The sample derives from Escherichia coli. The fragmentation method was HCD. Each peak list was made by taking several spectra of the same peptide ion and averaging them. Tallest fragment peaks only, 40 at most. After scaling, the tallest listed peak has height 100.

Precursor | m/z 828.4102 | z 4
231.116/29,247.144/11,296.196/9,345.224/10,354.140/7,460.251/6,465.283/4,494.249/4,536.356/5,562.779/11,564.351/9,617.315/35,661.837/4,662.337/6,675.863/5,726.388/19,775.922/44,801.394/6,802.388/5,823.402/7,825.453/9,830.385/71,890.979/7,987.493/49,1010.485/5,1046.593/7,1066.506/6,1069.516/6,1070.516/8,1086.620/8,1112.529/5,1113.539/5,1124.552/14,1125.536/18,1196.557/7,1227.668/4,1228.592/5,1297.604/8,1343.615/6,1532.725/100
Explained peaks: 345.224: y3+ | 460.251: y4+ | 987.493: y9+ | 494.249: y9++ | 1124.552: y10+ | 562.779: y10++ | 675.863: y12++ | 726.388: y13++ | 775.922: y14++ | 825.453: y15++ | 890.979: y16++ | 465.283: internal TLIH | 1125.536: y10+ 13C
Match: PEGVEM(+15.99)VM(+15.99)PGDN(+0.98)IKMVVTLIHPIAMDDGLR
Confidence: 80%
Next best: PEGVEM(+15.99)VMPGDN(+0.98)IKM(+15.99)VVTLIHPIAMDDGLR (confidence 5%); PEGVEMVM(+15.99)PGDN(+0.98)IKM(+15.99)VVTLIHPIAMDDGLR (confidence 5%)
The fragments leave the site open.